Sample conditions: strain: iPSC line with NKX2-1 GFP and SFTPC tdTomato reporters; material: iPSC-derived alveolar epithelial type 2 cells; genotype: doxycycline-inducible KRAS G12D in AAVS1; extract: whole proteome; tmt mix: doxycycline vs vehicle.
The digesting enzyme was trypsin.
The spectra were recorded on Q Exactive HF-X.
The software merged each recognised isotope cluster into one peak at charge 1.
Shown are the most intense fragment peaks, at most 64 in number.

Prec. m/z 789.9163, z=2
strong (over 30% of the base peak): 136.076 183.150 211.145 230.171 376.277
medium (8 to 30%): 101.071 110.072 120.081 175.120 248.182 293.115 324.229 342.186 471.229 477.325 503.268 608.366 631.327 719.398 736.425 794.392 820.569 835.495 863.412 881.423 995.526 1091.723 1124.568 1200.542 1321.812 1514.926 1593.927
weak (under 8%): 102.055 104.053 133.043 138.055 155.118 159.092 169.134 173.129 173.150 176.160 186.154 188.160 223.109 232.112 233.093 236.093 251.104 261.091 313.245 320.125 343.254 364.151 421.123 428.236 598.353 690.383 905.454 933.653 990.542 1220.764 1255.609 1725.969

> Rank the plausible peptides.
LPLMEC[+57.0215]VQMTK[+229.1629] [0.99]

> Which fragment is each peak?
230.171 (cleaved tag) | 211.145 (b2) | 376.277 (y1) | 183.150 (a2) | 477.325 (y2) | 608.366 (y3) | 736.425 (y4) | 324.229 (b3) | 995.526 (y6) | 342.186 (internal PLM) | 835.495 (y5) | 1124.568 (y7) | 471.229 (internal PLME) | 101.071 (Q immonium) | 719.398 (y4-NH3) | 1255.609 (y8) | 421.123 (internal MEC[+57.0215]) | 133.043 (C(cam) immonium) | 104.053 (M immonium) | 102.055 (E immonium)